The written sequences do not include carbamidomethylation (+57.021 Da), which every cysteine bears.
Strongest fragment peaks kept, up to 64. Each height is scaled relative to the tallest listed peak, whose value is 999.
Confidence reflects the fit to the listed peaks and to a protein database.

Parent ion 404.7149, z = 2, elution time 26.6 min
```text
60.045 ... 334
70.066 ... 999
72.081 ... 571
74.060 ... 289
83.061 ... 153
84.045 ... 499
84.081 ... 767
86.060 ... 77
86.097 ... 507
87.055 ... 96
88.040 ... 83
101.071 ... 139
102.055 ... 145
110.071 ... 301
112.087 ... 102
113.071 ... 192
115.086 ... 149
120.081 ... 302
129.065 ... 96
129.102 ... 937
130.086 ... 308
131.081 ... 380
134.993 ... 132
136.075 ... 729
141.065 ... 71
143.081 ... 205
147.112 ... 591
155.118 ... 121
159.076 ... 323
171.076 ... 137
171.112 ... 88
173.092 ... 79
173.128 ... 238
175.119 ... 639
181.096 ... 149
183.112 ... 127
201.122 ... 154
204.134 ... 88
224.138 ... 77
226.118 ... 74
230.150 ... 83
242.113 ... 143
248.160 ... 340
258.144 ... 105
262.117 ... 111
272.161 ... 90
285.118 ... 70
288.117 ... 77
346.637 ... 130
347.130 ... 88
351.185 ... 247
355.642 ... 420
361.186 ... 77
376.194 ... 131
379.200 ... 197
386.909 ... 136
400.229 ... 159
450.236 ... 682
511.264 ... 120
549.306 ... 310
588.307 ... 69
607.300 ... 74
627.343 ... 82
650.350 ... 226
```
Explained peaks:
* 129.10 = y1-H2O
* 84.08 = immonium K-NH3
* 450.24 = y4
* 147.11 = y1
* 72.08 = immonium V
* 131.08 = a2
* 248.16 = y2
* 60.05 = immonium S
* 159.08 = b2
* 549.31 = y5
* 130.09 = y1-NH3
* 74.06 = immonium T
* 650.35 = y6
* 379.20 = y3
* 242.11 = b3-H2O
* 272.16 = TVA internal
* 230.15 = y2-H2O
* 361.19 = y3-H2O
* 141.07 = b2-H2O
Suggested sequence: ASTVAMTK
Chance of being right: 99%
Modified residues: none; Elemental formula: C33H61N9O12S; Measured neutral mass: 807.415 Da; Residues whose order the peaks leave open: A1-S2

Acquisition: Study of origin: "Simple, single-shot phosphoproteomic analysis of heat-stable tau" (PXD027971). The study's record names Macaca mulatta and Rattus norvegicus. Conditions of this sample: material: dorsolateral prefrontal cortex; time: 15.5 years of age; age group: young; extract: heat-stable fraction, total lysate (unenriched). Digestion was done with trypsin. Data acquired on Q Exactive.